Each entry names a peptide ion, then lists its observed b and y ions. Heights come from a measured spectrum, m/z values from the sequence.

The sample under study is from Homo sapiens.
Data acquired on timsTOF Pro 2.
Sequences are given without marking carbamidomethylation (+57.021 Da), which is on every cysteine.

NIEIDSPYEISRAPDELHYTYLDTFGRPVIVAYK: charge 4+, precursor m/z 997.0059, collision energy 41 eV
228.134 172 b2
310.176 250 y2
357.177 687 b3
381.213 390 y3
470.261 172 b4
480.282 156 y4
585.288 375 b5
625.866 812 y11^2+
672.320 609 b6
683.380 999 y12^2+
953.509 172 y16^2+
1040.503 578 b18^2+
1078.581 952 y18^2+
1122.034 390 b19^2+
1172.558 500 b20^2+
1249.142 734 y21^2+
1365.753 328 y12

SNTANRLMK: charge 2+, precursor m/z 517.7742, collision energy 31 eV
202.082 645 b2
278.153 338 y2
391.237 200 y3
547.338 369 y4
644.311 661 b6
661.381 522 y5
732.419 999 y6
757.395 323 b7
833.466 845 y7
888.436 661 b8

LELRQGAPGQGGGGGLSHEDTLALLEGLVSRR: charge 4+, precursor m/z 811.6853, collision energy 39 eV
512.319 719 b4
525.788 133 b10^2+
611.320 133 b13^2+
668.342 613 b15^2+
721.920 959 y13^2+
768.436 160 b7
786.441 146 y14^2+
816.469 133 y7
854.971 506 y15^2+
898.487 999 y16^2+
1012.050 480 y19^2+
1050.569 733 b10
1069.072 306 y21^2+
1097.582 146 y22^2+
1238.649 146 y25^2+
1278.655 186 b14
1335.676 333 b15

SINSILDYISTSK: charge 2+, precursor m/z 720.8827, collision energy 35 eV
315.166 964 b3
422.225 894 y4
515.282 894 b5
535.309 175 y5
698.372 648 y6
813.399 193 y7
926.483 999 y8
1039.567 771 y9
1126.599 701 y10
1240.642 193 y11

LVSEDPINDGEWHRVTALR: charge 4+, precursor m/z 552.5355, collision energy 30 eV
288.203 139 y2
300.192 721 b3
426.762 416 y7^2+
519.801 999 y8^2+
544.261 763 b5
612.833 555 y10^2+
641.314 139 b6
670.347 389 y11^2+
727.368 777 y12^2+
754.398 708 b7
783.910 180 y13^2+
832.437 139 y14^2+

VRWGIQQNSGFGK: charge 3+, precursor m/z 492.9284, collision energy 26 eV
351.203 465 y3
495.256 999 y5
499.278 740 b4
609.299 879 y6
612.362 827 b5
737.358 758 y7
740.420 672 b6

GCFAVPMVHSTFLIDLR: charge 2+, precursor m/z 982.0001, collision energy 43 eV
218.059 261 b2
288.203 774 y2
365.128 387 b3
403.230 450 y3
436.165 792 b4
516.314 306 y4
535.233 414 b5
629.398 216 y5
632.286 198 b6
763.327 360 b7
776.466 117 y6
862.395 90 b8
877.514 90 y7
964.546 486 y8
1086.486 99 b10
1101.605 459 y9
1187.534 99 b11
1331.714 126 y11
1428.767 999 y12
1527.835 369 y13
1560.770 99 b14
1675.797 252 b15

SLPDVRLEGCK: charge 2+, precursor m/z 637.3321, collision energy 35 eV
364.165 143 y3
493.208 628 y4
606.292 571 y5
861.461 999 y7
910.499 342 b8
976.488 442 y8
1073.541 657 y9

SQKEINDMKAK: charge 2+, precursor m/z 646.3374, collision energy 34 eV
218.150 666 y2
346.245 592 y3
473.235 721 b4
477.285 574 y4
586.320 204 b5
592.312 185 y5
706.355 426 y6
819.439 574 y7
948.482 999 y8
1076.577 444 y9

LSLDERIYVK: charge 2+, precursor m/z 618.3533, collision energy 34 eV
246.181 491 y2
409.245 349 y3
429.234 888 b4
678.430 349 y5
714.378 206 b6
807.472 476 y6
827.462 159 b7
922.499 174 y7
990.525 634 b8
1035.583 666 y8
1089.594 666 b9
1122.615 999 y9

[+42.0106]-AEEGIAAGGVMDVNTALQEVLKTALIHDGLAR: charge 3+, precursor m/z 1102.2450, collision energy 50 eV
243.098 88 b2
246.156 75 y2
359.240 31 y3
372.140 304 b3
416.262 195 y4
429.162 999 b4
531.289 35 y5
542.246 605 b5
597.851 20 y11^2+
613.283 318 b6
668.347 94 y6
684.320 132 b7
741.341 67 b8
781.432 17 y7
798.363 88 b9
832.478 19 y15^2+
889.020 80 y16^2+
894.516 52 y8
897.431 47 b10
924.539 88 y17^2+
965.553 33 y9
975.063 53 y18^2+
1028.472 33 b11
1032.084 135 y19^2+
1066.600 17 y10
1081.618 89 y20^2+
1139.132 64 y21^2+
1204.652 91 y22^2+
1254.186 99 y23^2+
1282.697 108 y24^2+
1307.779 16 y12
1311.208 111 y25^2+
1346.726 187 y26^2+
1382.245 118 y27^2+
1438.787 58 y28^2+
1467.297 41 y29^2+
1535.890 36 y14

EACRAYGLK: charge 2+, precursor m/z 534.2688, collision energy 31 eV
260.197 357 y2
317.218 400 y3
480.282 357 y4
517.219 143 b4
551.319 185 y5
588.256 742 b5
707.420 171 y6
751.319 328 b6
808.341 999 b7
867.451 671 y7
921.425 514 b8
938.488 328 y8

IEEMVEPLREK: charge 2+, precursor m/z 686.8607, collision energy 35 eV
243.134 880 b2
372.177 999 b3
503.217 372 b4
602.285 830 b5
642.393 779 y5
731.328 474 b6
771.436 169 y6
870.504 626 y7
1001.545 220 y8
1130.587 390 y9

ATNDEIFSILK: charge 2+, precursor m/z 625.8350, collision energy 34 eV
373.281 999 y3
402.162 310 b4
460.313 405 y4
607.381 810 y5
720.465 661 y6
849.508 270 y7
964.535 189 y8
1078.578 135 y9